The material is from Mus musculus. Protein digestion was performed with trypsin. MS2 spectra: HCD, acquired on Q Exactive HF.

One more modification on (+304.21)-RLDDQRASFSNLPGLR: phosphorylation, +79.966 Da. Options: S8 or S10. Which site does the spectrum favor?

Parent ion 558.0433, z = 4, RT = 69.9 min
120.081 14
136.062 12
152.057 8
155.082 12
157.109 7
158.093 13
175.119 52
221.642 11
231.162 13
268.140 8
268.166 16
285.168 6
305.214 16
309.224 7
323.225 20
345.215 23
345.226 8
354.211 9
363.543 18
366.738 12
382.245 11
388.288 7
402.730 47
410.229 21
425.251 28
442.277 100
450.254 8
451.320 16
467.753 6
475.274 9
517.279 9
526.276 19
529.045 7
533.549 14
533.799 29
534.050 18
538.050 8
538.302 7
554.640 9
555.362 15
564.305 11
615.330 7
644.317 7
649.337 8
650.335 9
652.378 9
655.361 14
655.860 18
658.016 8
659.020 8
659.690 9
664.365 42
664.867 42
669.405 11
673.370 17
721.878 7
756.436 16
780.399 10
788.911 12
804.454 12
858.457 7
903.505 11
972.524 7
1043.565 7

Ion(s) y7 at 756.436 and y8 at 903.505: match for S8, no match for S10. (+304.21)-RLDDQRAS(+79.97)FSNLPGLR, with S8 as the site.

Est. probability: 0.98
Annotation: y1 = 175.119, y3 = 345.226, y4 = 442.277, y4++ = 221.642, y5 = 555.362, y6 = 669.405, y7 = 756.436, y8 = 903.505, b1++ = 231.162, b3++ = 345.215, b4 = 804.454, b4++ = 402.730, b6+++ = 363.543, y1-H2O = 157.109, y1-NH3 = 158.093, y4-NH3 = 425.251, y6-NH3 = 652.378, y9-H3PO4 = 972.524, y10-H3PO4 = 1043.565, y12-H3PO4++ = 664.365, y13-H3PO4++ = 721.878, b11-H3PO4++ = 788.911, precursor-H3PO4++++ = 533.549, internal PG = 155.082, internal LPG = 268.166, internal QR = 285.168, imm(F) = 120.081, tag ion = 305.214, precursor-H3PO4++++ isotope = 533.799, precursor-H3PO4++++ 2nd isotope = 534.050, y12-H3PO4++ isotope = 664.867